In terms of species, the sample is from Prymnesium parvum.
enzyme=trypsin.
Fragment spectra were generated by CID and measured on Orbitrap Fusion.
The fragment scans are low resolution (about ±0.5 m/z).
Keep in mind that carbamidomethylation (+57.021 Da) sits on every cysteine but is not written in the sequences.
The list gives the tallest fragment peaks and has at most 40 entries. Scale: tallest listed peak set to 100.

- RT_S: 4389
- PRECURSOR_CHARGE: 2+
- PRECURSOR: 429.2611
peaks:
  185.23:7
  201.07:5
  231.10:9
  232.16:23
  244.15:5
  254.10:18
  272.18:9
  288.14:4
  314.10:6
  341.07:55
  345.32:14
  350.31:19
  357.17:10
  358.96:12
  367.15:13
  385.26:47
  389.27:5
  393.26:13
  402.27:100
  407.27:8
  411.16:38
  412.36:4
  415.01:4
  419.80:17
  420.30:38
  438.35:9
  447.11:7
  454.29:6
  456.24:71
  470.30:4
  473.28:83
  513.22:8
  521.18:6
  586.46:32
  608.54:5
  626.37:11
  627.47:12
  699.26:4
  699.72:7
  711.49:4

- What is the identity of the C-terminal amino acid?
  R, that is, arginine.

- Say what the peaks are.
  [(232.16, "y2 +GR"), (345.32, "y3 +L"), (402.27, "y4 +G"), (473.28, "y5 +A"), (586.46, "y6 +L"), (350.31, "y7^2 +L"), (272.18, "b3 +ASL"), (385.26, "b4 +L"), (456.24, "b5 +A"), (513.22, "b6 +G"), (626.37, "b7 +L"), (254.10, "b3-18"), (367.15, "b4-18"), (438.35, "b5-18"), (608.54, "b7-18"), (244.15, "a3"), (420.30, "precursor-18^2")]

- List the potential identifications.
  ASLLAGLGR - very strong, 99%

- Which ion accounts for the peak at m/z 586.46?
  m/z 586.46 is identified as y6, representing the last 6 residues (LAGLGR), charge 1+.

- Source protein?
  EF-hand domain-containing protein (AB1Y20_019240, A0AB34JU23), residues 127 to 135.

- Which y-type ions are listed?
  y2, y3, y4, y5, y6 and y7.